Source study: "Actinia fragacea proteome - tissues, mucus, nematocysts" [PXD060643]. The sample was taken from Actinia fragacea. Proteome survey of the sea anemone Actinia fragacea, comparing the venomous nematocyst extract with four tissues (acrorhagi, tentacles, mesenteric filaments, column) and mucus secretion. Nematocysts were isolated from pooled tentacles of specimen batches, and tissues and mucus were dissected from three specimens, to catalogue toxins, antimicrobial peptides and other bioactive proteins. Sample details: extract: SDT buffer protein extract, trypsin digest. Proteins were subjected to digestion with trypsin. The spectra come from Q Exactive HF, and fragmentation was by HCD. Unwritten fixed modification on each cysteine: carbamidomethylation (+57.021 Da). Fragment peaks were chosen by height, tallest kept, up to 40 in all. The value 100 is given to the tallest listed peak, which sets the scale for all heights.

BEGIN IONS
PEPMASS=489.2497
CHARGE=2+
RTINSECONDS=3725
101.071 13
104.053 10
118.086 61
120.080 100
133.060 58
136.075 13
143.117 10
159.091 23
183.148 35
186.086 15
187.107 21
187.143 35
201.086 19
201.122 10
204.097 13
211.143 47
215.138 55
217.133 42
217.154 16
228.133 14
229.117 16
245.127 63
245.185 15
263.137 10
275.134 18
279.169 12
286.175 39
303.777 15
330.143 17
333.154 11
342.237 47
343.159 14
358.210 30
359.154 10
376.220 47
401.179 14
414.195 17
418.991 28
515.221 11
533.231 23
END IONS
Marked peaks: imm F (120.080); y1+ (118.086); b5+ (533.231); b2+ (201.086); int. ANID (414.195); b3-H2O+ (330.143); y2+ (217.154); int. NID (343.159); b4-H2O+ (401.179); int. FAN (333.154); b5-H2O+ (515.221)
Possible identities: {"EAFANIDVV": "almost certain"}
PTMs: none; Calculated mass: 976.4866 Da; Error: -1.8 ppm; Backbone bonds with an ion: 4 of 8; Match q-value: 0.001; From protein: Malate dehydrogenase (LOC116288374, A0A6P8HEL0); Position in protein: 76-84; Precursor neutral mass: 976.485 Da; Termini: one end was not made by the enzyme; Order not shown by the fragments: E1-A2, F3-N5, I6-D7